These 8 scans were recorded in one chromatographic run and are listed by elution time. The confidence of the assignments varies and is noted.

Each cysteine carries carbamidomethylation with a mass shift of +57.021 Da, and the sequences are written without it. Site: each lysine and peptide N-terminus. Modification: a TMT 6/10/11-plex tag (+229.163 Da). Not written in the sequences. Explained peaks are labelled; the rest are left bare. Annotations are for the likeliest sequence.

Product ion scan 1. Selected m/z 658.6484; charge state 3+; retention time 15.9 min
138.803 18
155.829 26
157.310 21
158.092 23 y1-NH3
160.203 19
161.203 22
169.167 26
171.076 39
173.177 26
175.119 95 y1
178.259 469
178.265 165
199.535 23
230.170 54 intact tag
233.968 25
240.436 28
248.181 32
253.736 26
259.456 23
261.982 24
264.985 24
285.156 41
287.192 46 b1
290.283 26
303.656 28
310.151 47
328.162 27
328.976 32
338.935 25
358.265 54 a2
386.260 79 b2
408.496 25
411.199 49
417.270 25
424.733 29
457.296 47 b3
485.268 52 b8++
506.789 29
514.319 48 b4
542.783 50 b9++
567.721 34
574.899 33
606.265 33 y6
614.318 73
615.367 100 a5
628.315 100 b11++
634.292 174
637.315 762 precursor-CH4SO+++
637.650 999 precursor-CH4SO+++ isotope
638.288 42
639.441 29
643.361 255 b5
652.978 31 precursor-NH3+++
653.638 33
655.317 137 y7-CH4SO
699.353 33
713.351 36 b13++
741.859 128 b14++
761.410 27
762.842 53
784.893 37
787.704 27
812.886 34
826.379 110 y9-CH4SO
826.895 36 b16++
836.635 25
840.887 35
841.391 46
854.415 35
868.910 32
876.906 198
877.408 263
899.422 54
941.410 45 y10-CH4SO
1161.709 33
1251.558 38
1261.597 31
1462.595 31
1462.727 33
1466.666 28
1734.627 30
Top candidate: GVAGEP[Oxidation]GRDGNP[Oxidation]GGP[Oxidation]GM[Oxidation]R (fair, 70%)
Precursor neutral mass: 1972.923 Da

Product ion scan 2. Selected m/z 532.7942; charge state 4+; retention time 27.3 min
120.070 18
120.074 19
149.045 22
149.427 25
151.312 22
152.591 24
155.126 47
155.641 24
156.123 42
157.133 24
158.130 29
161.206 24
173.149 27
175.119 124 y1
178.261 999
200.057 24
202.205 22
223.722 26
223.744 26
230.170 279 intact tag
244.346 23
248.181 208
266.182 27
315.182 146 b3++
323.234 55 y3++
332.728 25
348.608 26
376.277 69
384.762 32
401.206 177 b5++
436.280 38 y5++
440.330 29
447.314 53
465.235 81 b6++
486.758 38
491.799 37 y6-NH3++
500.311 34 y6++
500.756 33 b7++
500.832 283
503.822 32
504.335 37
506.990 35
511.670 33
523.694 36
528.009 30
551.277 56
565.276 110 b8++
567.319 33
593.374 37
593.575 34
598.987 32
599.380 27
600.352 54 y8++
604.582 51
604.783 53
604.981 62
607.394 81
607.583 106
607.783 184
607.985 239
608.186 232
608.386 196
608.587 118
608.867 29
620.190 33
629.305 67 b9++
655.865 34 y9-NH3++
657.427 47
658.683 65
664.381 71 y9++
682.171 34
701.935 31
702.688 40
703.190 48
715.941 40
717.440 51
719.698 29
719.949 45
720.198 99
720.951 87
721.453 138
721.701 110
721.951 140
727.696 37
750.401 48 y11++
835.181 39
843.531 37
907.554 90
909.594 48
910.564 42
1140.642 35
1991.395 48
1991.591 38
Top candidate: RQN[Deamidated]GDQAEQPELKR (firm, 99%)
Elemental formula: C83[13C]8H152N26[15N]2O30
Calculated monoisotopic mass: 2127.1438 Da
Intensity explained: 20%
Precursor neutral mass: 2127.148 Da

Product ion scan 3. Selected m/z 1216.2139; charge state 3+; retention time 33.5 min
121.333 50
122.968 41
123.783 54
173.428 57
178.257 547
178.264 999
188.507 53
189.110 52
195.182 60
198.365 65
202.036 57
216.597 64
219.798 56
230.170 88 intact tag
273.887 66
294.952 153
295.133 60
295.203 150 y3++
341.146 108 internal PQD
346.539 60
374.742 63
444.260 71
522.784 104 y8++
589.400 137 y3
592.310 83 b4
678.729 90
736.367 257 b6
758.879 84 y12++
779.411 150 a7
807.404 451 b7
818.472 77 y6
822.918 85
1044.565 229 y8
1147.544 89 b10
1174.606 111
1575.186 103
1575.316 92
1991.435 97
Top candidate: SSTSSGAPQDSDSSATCSADEVDEPEGGDKGR as its M+2 isotope (good, 90%)
Elemental formula: C137[13C]8H232N40[15N]2O65S
Calculated monoisotopic mass: 3643.6069 Da
Intensity explained: 38%
Precursor neutral mass: 3645.620 Da (M+2 peak)

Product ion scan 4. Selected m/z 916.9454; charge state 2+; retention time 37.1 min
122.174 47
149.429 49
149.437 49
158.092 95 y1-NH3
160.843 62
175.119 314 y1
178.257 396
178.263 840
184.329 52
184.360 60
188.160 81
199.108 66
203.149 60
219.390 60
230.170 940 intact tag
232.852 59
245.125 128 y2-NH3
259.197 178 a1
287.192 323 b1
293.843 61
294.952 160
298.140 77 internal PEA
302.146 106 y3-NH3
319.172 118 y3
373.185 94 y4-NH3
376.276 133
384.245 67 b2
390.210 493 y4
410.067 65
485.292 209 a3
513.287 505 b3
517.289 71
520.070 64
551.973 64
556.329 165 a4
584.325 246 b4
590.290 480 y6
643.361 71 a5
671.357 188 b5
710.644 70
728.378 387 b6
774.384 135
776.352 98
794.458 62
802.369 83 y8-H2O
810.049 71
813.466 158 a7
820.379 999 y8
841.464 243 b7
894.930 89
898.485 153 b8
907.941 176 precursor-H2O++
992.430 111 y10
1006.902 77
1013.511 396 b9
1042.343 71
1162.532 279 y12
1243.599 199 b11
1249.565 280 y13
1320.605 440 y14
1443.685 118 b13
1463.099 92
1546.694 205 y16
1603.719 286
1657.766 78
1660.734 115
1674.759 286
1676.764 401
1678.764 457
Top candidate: GPEASGLGDTEAEAGSR (firm, 99%)
Elemental formula: C71[13C]4H122N21[15N]O31
Calculated monoisotopic mass: 1831.8751 Da
Intensity explained: 65%
Protein match: ATP-dependent RNA helicase (Ddx51, A0A3L7HMZ7)
Protein positions: 11-27
Precursor neutral mass: 1831.876 Da

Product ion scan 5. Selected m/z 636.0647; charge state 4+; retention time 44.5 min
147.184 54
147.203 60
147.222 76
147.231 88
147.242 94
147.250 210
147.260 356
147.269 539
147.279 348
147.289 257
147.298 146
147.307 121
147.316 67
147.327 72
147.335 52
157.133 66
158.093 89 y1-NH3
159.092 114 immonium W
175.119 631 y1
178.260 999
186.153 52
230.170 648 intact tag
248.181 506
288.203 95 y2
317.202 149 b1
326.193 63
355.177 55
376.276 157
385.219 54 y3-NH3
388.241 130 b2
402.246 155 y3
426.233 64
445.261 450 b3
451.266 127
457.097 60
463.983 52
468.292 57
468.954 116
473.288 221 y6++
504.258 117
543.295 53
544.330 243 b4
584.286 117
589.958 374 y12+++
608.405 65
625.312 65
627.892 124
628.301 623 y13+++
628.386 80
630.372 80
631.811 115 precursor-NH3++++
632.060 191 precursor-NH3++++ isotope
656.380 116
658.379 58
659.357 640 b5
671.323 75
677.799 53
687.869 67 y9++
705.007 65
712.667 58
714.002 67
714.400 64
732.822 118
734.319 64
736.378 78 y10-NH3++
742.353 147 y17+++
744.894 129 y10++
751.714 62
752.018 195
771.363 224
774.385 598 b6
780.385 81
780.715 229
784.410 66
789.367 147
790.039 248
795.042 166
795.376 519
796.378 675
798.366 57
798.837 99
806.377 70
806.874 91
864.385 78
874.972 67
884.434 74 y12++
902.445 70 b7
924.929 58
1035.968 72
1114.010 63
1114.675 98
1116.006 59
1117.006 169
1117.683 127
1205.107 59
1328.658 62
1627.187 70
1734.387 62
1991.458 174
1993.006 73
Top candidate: SAGVDDQENWNEGKENIR plus a sodium ion in place of a proton (+21.982 Da), site not determined (good, 90%)
Precursor neutral mass: 2540.230 Da

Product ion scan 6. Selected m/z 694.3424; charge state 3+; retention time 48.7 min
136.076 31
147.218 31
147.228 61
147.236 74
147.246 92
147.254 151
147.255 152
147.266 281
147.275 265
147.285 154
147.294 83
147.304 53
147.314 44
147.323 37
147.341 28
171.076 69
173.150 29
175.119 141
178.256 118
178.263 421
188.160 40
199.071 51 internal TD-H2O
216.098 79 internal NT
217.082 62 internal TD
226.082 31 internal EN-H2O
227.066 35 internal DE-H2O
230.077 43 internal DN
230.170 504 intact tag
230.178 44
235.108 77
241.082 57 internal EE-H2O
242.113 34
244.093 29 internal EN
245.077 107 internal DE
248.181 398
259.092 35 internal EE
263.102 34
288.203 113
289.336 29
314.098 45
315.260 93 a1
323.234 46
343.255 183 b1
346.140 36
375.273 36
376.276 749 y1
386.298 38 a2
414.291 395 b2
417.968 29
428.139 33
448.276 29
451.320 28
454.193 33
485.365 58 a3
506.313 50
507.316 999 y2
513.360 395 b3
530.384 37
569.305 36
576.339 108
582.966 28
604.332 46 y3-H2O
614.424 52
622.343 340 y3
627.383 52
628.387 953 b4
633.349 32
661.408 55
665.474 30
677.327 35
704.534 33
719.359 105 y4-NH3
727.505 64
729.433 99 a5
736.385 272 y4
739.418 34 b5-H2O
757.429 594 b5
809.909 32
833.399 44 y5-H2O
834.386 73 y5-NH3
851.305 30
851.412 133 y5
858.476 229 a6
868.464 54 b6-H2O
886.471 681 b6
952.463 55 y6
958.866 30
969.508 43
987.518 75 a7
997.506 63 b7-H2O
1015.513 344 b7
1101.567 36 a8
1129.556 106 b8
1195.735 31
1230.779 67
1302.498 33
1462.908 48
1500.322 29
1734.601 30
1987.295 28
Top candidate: LAVDEEENTDNN[Deamidated]MK (firm, 99%)
Elemental formula: C80[13C]8H143N19[15N]2O34S
Calculated monoisotopic mass: 2080.0036 Da
Intensity explained: 65%
Precursor neutral mass: 2080.005 Da

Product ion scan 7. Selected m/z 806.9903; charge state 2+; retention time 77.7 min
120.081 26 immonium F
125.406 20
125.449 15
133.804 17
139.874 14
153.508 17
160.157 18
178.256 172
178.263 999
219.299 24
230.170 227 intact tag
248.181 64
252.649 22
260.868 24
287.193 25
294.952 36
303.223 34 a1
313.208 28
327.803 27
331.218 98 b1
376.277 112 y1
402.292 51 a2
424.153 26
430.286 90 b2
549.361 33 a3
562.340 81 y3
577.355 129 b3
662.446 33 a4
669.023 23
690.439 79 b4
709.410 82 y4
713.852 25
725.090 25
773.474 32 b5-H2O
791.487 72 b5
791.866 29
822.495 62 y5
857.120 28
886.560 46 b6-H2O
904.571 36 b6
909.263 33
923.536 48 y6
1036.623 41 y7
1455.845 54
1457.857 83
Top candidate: TVFLTLFGEK (firm, 99%)
Elemental formula: C72[13C]8H127N13[15N]2O19
Calculated monoisotopic mass: 1611.9642 Da
Intensity explained: 43%
Precursor neutral mass: 1611.966 Da

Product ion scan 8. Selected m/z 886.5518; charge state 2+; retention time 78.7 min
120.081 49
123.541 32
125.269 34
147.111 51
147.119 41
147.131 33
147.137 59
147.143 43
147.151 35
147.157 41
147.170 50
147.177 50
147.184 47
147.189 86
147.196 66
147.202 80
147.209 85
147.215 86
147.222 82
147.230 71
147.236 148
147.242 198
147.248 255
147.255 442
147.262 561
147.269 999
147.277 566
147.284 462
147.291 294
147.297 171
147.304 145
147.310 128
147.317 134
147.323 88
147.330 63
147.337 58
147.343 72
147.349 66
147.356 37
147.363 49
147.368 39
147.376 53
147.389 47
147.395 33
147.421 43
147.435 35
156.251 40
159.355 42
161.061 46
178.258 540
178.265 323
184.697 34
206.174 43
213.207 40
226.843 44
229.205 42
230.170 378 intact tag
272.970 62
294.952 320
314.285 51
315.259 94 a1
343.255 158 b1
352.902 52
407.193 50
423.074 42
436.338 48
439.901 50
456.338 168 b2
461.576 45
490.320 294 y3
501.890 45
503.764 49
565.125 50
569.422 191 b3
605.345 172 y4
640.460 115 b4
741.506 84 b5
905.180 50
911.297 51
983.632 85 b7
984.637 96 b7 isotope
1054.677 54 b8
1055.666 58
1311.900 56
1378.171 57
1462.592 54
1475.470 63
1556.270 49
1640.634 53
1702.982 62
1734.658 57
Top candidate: LLLATLEAIN[Deamidated]GGK (tentative, 50%)
Precursor neutral mass: 1771.089 Da

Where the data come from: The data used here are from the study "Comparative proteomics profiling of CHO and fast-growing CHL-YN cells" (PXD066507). organism=Cricetulus griseus. Sample details: tmt channels: CHO-K1-IgG cells, CHL-YN-IgG cells, lung tissue (triplicates); fraction: 23. Enzyme used for proteolysis: trypsin. MS2 spectra: HCD, acquired on Orbitrap Fusion Lumos.